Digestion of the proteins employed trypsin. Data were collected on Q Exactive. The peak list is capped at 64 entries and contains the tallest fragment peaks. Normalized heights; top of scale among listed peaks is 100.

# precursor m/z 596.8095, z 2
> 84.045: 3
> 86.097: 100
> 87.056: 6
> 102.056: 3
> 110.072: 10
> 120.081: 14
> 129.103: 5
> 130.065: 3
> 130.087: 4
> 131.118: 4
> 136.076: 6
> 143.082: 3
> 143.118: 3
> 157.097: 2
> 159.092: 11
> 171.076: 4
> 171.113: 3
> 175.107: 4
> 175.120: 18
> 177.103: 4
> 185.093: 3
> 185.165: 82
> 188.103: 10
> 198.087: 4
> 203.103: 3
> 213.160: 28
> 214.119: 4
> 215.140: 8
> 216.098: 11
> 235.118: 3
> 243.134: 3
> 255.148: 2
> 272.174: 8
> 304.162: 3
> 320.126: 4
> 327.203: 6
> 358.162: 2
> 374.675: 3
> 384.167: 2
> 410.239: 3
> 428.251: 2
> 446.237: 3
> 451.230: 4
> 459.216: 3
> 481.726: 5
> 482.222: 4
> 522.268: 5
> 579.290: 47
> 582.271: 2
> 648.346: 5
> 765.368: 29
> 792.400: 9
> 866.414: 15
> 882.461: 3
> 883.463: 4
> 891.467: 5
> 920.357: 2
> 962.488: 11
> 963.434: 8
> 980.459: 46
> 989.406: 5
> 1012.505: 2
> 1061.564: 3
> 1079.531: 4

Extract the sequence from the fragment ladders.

Precursor m/z = 596.8095, charge = 2+, neutral mass = 1191.604 Da.

Reading from the C-terminal end, the y series starts at water plus a proton (19.018):
y1 175.120: +156.102 = R
y2 304.162: +129.042 = E
y3 451.230: +147.068 = F
y4 522.268: +71.038 = A
y5 579.290: +57.022 = G
y6 765.368: +186.078 = W
y7 866.414: +101.046 = T
y8 980.459: +114.045 = N
y9 1079.531: +99.072 = V
Spacing between the final y ion and MH+: 113.08 = L/I

b-ion ladder, read starting at the N-terminus, from a single proton (1.007):
b2 213.160: +212.153 = a gap (could be L/I + V, in either order)
b3 327.203: +114.043 = N
b4 428.251: +101.048 = T

Spectrum assigned to LVNTWGAFER (calc. 1191.604 Da). These steps cannot tell L from I.

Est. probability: 0.99
Assignments:
- Imm-L/I, 86.10
- a2, 185.17
- y5, 579.29
- y8, 980.46
- y6, 765.37
- b2, 213.16
- y1, 175.12
- y7, 866.41
- Imm-F, 120.08
- internal NT, 216.10
- Imm-W, 159.09
- internal NT-CO, 188.10
- y8-NH3, 963.43
- Imm-N, 87.06
- b3, 327.20
- y4, 522.27
- y8-H2O 2+, 481.73
- y8-NH3 2+, 482.22
- y3, 451.23
- internal NT-H2O, 198.09
- internal VN, 214.12
- y9, 1079.53
- Imm-E-H2O, 84.05
- Imm-E, 102.06
- y6-NH3 2+, 374.68
- y2, 304.16
- b4-H2O, 410.24
- b4, 428.25